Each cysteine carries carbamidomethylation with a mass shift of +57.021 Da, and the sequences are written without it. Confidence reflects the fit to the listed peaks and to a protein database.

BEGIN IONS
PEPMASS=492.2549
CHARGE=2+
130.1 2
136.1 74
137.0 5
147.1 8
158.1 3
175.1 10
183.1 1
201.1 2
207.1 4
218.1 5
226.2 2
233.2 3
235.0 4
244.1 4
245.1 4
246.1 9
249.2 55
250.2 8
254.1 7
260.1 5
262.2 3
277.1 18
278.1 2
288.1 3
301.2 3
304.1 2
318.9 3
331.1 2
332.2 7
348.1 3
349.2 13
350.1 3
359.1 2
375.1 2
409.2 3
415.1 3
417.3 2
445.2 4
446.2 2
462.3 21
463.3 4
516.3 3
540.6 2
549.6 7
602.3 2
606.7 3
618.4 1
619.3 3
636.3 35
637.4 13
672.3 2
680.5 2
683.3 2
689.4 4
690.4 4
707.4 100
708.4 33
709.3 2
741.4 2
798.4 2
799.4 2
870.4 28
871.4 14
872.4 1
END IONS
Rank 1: LYASCLTR, about even; or LAYSCLTR, less likely
The order of two neighbouring residues is in doubt.
Measured neutral mass: 982.495 Da
Fragment matches, assuming the first:
* 136.1 = immonium Y
* 158.1 = y1-17
* 175.1 = y1
* 249.2 = a2
* 277.1 = b2
* 348.1 = b3
* 619.3 = y5-17
* 636.3 = y5
* 637.4 = y5 isotope
* 689.4 = y6-18
* 707.4 = y6
* 870.4 = y7
* 871.4 = y7 isotope

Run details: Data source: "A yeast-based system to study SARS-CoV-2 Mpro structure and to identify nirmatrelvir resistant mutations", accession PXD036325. Species in the dataset: Saccharomyces cerevisiae and Caenorhabditis elegans. Experimental condition: strain: BY4741 pdr5 deletion; material: whole-cell lysate; medium: SC-Ura with 2% galactose; time: 6 h galactose induction. Spectra from Orbitrap Fusion Lumos. Fragment tolerance: 0.5 m/z.